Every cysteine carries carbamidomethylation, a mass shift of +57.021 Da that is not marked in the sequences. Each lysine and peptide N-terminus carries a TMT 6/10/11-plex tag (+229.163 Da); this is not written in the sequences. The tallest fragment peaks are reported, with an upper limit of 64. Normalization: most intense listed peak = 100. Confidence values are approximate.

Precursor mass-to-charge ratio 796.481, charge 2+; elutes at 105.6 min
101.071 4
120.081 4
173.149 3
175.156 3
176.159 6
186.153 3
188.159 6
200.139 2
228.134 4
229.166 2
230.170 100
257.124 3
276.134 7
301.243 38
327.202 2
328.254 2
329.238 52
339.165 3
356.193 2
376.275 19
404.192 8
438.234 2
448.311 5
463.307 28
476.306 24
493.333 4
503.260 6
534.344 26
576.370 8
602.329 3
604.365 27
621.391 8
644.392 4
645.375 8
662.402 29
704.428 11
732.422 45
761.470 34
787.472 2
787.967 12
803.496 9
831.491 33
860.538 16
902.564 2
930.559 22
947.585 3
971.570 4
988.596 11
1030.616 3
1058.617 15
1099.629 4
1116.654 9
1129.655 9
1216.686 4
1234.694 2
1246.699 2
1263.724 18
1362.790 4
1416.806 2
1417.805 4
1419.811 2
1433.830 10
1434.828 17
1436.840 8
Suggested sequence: VFQQVVQASK (0.99)
Mods: only the fixed ones
Matched intensity: 87%
Bond coverage: 9 of 9
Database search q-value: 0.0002
Protein match: Plasminogen activator inhibitor 1 (Serpine1, P22777)
Residues: 42-51
Organism: Mus musculus
Precursor neutral mass: 1590.947 Da
Ion assignments: 101.07 imm. Q; 120.08 imm. F; 200.14 QV-CO internal; 228.13 QV internal; 230.17 cleaved tag; 257.12 QQ internal; 276.13 FQ internal; 301.24 a1; 327.20 QVV internal; 329.24 b1; 356.19 QQV internal; 376.28 y1; 404.19 FQQ internal; 448.31 a2; 463.31 y2; 476.31 b2; 503.26 FQQV internal; 534.34 y3; 576.37 a3; 604.37 b3; 644.39 y4-H2O; 645.38 y4-NH3; 662.40 y4; 704.43 a4; 732.42 b4; 761.47 y5; 787.47 prec-H2O^2; 787.97 prec-NH3^2; 803.50 a5; 831.49 b5; 860.54 y6; 902.56 a6; 930.56 b6; 971.57 y7-NH3; 988.60 y7; 1030.62 a7; 1058.62 b7; 1099.63 y8-NH3; 1116.65 y8; 1129.66 b8; 1216.69 b9; 1246.70 y9-NH3; 1263.72 y9

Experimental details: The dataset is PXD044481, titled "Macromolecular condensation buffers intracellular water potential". Source organism: Mus musculus. Digestion was done with trypsin. MS2 spectra: HCD, acquired on Q Exactive.